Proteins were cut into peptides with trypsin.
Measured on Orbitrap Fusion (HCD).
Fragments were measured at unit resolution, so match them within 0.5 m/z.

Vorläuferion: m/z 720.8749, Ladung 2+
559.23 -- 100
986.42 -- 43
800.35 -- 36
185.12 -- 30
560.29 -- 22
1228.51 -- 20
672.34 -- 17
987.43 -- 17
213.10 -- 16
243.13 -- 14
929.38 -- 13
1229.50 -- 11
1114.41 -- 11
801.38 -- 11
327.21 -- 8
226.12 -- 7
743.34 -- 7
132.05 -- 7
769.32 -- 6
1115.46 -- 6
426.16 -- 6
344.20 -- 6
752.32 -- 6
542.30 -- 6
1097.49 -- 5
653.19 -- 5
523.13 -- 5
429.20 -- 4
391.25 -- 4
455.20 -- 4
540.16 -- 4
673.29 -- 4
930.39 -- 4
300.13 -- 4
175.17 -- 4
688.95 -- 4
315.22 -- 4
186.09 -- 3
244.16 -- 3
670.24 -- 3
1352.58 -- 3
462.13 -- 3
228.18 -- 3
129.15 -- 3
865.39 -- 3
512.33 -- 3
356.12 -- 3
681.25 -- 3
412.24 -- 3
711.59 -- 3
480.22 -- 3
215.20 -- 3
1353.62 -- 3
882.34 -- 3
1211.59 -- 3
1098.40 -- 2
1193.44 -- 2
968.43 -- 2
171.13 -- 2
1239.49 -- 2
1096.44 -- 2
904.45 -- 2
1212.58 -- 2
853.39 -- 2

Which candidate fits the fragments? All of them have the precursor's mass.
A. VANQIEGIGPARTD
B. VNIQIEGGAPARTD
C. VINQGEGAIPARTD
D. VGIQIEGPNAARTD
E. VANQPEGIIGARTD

C (VINQGEGAIPARTD). The b and y ions that match come to 5 for A, 9 for B, 16 for C, 4 for D and 3 for E.

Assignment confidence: 0.99
Peaks accounted for:
a2	185.12
b2	213.10
b3	327.21
y3	391.25
b4	455.20
y4	462.13
b5	512.33
y5	559.23
y5 iso1	560.29
y6	672.34
y6 iso1	673.29
b7-NH3	681.25
y7	743.34
b8-NH3	752.32
b8	769.32
y8	800.35
y8 iso1	801.38
b9-NH3	865.39
b9	882.34
y9	929.38
y9 iso1	930.39
y10-H2O	968.43
y10	986.42
y10 iso1	987.43
y11-H2O	1096.44
y11-NH3	1097.49
y11-NH3 iso1	1098.40
y11	1114.41
y11 iso1	1115.46
y12-NH3	1211.59
y12-NH3 iso1	1212.58
y12	1228.51
y12 iso1	1229.50